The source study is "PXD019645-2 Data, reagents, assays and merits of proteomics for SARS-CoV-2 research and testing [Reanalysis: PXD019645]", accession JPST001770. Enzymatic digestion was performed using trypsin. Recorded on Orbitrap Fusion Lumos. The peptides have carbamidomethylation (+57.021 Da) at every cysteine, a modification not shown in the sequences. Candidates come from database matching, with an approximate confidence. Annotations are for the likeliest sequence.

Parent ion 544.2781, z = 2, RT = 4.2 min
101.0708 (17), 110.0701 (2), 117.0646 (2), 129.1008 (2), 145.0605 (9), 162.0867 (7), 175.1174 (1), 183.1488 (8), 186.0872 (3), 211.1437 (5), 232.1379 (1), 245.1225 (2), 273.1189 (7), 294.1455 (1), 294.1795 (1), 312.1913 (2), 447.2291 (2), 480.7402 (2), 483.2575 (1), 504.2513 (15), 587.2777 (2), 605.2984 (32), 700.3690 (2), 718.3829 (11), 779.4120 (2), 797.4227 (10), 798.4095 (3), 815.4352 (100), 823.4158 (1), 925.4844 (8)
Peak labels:
ion	m/z
Imm-Q	101.0708
a2	117.0646
b2	145.0605
y1	175.1174
int. PL-CO	183.1488
int. GQ	186.0872
int. PL	211.1437
y2	232.1379
a3	245.1225
b3	273.1189
y6-H2O++	294.1455
int. PLT-H2O	294.1795
int. PLT	312.1913
y4	447.2291
b5	483.2575
y5	504.2513
y6	605.2984
y7-H2O	700.3690
y7	718.3829
y8-H2O	797.4227
y8-NH3	798.4095
y8	815.4352
y9-H2O	925.4844
Peptide matches:
#1 SGQPLTGTNGR | very high
Calculated mass: 1086.5418 Da | Precursor error: -0.1 ppm | Intensity explained: 93% | Neutral mass: 1086.542 Da